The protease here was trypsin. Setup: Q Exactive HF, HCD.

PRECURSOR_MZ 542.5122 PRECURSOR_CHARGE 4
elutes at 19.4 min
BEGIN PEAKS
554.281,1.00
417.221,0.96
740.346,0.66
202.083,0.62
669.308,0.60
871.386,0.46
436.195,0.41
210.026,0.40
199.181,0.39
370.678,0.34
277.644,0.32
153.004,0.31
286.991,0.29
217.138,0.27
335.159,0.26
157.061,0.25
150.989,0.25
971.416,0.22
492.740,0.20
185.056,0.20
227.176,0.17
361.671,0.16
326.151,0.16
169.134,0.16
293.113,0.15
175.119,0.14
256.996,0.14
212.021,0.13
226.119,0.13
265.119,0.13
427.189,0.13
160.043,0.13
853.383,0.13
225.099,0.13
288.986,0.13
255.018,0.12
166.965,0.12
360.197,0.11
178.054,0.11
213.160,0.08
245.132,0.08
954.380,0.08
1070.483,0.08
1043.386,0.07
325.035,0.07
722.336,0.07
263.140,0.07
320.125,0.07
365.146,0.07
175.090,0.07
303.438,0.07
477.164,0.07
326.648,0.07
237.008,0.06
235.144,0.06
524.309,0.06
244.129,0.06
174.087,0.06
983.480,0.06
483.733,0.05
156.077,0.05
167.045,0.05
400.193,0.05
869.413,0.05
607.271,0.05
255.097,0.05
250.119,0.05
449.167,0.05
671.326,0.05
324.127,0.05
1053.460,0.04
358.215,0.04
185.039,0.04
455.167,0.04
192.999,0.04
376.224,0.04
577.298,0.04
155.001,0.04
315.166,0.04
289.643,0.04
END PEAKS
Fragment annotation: y1 +R (175.119) | y4 +GGA (360.197) | y5 +G (417.221) | y6 +H (554.281) | y6 2+ (277.644) | y7 +N[+0.9840] (669.308) | y7 2+ (335.159) | y8 +A (740.346) | y8 2+ (370.678) | y9 +M (871.386) | y9 2+ (436.195) | y10 2+ +I (492.740) | y18 2+ (983.480) | b2 +SN (202.083) | b3 +Y (365.146) | b8 (971.416) | b9 +V (1070.483) | y5-NH3 (400.193) | y7-NH3 2+ (326.648) | b2-NH3 (185.056) | b4-NH3 (477.164) | b8-NH3 (954.380) | b9-NH3 (1053.460) | a2 (174.087) | internal LI-CO (199.181) | internal VL (213.160) | internal IM-CO (217.138) | internal LI (227.176) | internal YV-CO (235.144) | internal DK (244.129) | internal IM (245.132) | internal YV (263.140) | internal YE-CO (265.119) | internal YE (293.113) | internal ADK (315.166) | internal LIM (358.215) | internal YVL (376.224)
Candidate sequences:
* SNYEADKYVLIMAN[+0.9840]HGGGAR (0.99)
Calculated mass: 2166.0164 Da | Mass error: +1.5 ppm | Bond coverage: 12 of 19 | Neutral mass: 2166.020 Da | Residues the ladder does not order: S1-N2, E4-Y8, G17-A19